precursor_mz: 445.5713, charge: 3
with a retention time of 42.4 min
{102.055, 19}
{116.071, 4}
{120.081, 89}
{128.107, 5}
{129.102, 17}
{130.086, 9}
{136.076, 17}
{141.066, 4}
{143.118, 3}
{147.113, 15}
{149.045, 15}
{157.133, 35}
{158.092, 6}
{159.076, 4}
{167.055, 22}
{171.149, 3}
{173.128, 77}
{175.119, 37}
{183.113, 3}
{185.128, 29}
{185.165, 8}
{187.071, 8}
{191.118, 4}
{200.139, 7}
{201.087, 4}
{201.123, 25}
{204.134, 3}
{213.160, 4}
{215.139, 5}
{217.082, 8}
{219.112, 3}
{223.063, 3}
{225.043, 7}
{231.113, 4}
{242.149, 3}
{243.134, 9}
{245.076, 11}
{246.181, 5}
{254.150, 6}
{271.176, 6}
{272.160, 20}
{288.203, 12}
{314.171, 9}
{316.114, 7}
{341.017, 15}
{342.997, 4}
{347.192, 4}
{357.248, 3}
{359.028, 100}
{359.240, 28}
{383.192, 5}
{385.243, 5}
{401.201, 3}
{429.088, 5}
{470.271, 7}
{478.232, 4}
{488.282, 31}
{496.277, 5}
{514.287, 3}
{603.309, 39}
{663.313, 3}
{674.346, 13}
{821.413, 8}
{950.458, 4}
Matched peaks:
120.081	Imm-F
173.128	a2
603.309	y5
175.119	y1
157.133	int IA-CO
488.282	y4
185.128	int IA
359.240	y3
201.123	b2
272.160	b3
102.055	Imm-E
674.346	y6
288.203	y2
245.076	int DE
243.134	int LE
314.171	int ALE
217.082	int DE-CO
187.071	int AD
821.413	y7
316.114	int ADE
470.271	y4-H2O
271.176	y2-NH3
254.150	b3-H2O
158.092	y1-NH3
385.243	b4
496.277	b5-H2O
215.139	int LE-CO
950.458	y8
191.118	int FA-CO
201.087	int EA
159.076	int AD-CO
183.113	b2-H2O
514.287	b5
357.248	a4
219.112	int FA
Possible peptides: {"SIALEFADEAIR": "almost certain"}
Modifications: none
Chemical formula: C59H95N15O20
Backbone bonds with an ion: 10 of 11
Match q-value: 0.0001
Source protein: Protein TldD (tldD, B6EM94)
Order not fixed by the main ion series: S1-I2

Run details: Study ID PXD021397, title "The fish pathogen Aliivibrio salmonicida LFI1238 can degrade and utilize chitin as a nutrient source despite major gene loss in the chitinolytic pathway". The sample was obtained from Aliivibrio salmonicida LFI1238. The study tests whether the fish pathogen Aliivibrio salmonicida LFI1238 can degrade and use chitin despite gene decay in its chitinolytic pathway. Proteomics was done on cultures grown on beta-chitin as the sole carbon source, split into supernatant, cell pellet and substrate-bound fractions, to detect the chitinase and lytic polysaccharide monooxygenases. Recorded for this sample: strain: LFI1238; medium: minimal medium with 1% beta-chitin as sole carbon source; time: mid-exponential phase. Protease: trypsin. Spectra from Q Exactive, fragmentation method HCD.